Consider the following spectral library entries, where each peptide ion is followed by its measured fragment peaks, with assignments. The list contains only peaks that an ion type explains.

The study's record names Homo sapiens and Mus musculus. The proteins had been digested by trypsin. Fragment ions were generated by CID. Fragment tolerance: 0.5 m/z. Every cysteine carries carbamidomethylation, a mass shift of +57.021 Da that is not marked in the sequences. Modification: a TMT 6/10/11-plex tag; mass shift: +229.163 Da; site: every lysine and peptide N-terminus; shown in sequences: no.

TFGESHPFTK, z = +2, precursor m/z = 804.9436
331.03:3% (b1)
376.34:11% (y1)
477.26:6% (y2)
478.16:9% (b2)
535.38:4% (b3)
624.38:6% (y3)
664.39:21% (b4)
721.38:100% (y4)
722.34:12% (y4 iso1)
751.44:11% (b5)
796.18:20% (prec-H2O++)
840.43:6% (y5-H2O)
841.32:2% (y5-H2O iso1)
858.45:7% (y5)
860.44:15% (a6)
870.31:16% (b6-H2O)
888.42:33% (b6)
945.48:19% (y6)
1131.85:14% (y8)
1133.02:2% (y8 iso1)
1215.75:5% (b9-H2O)
1233.49:4% (b9)
1278.60:4% (y9)
Probability correct: 99%